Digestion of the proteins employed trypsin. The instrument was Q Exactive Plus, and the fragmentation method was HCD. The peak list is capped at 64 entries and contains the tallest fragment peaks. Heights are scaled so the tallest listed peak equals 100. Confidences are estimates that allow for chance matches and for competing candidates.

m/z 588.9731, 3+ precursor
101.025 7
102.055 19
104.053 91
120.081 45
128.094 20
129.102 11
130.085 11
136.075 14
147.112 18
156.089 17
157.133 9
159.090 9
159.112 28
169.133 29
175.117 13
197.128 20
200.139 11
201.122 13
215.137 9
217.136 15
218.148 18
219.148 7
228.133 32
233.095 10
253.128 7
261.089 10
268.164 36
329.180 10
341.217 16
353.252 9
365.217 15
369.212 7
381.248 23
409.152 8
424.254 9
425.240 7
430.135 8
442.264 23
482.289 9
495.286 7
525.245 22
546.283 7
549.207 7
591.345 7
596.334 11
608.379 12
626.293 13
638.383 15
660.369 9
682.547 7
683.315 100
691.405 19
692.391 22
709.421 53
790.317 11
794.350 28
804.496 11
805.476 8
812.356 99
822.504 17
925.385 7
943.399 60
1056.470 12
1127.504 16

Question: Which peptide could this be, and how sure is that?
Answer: INLTPVALMEGTC(cam)FAK
Estimated confidence: almost certain, 99%

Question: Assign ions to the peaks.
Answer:
102.055 imm E
104.053 imm M
120.081 imm F
129.102 y1-H2O
130.085 y1-NH3
147.112 y1
169.133 int PV-CO
197.128 int PV
200.139 a2
201.122 y2-NH3
215.137 int LT
218.148 y2
228.133 b2
233.095 int ME-CO
261.089 int ME
268.164 int PVA
329.180 int NLT
341.217 b3
365.217 y3
369.212 int TPVA
381.248 int PVAL
409.152 int TC(cam)F
424.254 b4-H2O
425.240 b4-NH3
442.264 b4
525.245 y4
626.293 y5
638.383 b6
683.315 y6
691.405 b7-H2O
692.391 b7-NH3
709.421 b7
794.350 y7-H2O
804.496 b8-H2O
805.476 b8-NH3
812.356 y7
822.504 b8
925.385 y8-H2O
943.399 y8
1056.470 y9

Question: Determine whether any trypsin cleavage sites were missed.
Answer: Count: 0.

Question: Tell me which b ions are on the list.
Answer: b2, b3, b4, b6, b7 and b8.

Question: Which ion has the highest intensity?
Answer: m/z 683.315 is identified as y6, representing the last 6 residues (GTCFAK), charge 1+.

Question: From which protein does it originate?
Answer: Glutathione reductase (Mp_1g25390, A0AAF6AU61), residues 335 to 350; it is shared, with other genes numbering 1.